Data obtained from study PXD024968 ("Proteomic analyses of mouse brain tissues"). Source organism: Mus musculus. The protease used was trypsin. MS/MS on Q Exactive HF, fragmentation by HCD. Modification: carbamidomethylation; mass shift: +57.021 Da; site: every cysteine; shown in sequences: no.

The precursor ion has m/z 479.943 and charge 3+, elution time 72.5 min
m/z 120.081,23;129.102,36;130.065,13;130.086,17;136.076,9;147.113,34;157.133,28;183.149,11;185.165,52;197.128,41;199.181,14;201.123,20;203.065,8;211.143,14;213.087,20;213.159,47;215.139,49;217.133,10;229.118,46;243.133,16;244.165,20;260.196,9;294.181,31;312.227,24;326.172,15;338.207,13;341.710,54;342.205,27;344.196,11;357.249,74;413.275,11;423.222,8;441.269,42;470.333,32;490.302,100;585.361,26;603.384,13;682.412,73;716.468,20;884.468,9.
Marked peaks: 147.113 [y1 +K] | 260.196 [y2 +L] | 357.249 [y3 +P] | 470.333 [y4 +L] | 585.361 [y5 +D] | 682.412 [y6 +P] | 341.710 [y6²⁺] | 884.468 [y8 +SD] | 213.159 [b2 +LV] | 312.227 [b3 +V] | 441.269 [b4 +E] | 129.102 [y1-H2O] | 130.086 [y1-NH3] | 185.165 [a2] | 413.275 [a4] | 183.149 [internal LP-CO] | 201.123 [internal IS] | 203.065 [internal SD] | 211.143 [internal LP] | 213.087 [internal DP] | 215.139 [internal EI-CO] | 229.118 [internal VE] | 243.133 [internal EI] | 326.172 [internal PDL] | 423.222 [internal PDLP]
Assignment: LVVEISDPDLPLK (confidence 0.99)
Modifications: none
Chemical formula: C66H112N14O21
Calculated mass: 1436.8126 Da
Matched intensity: 67%
Bonds covered: 10 of 12
Organism: Mus musculus
Precursor neutral mass: 1436.807 Da
Order not shown by the fragments: L1-V2, S6-D7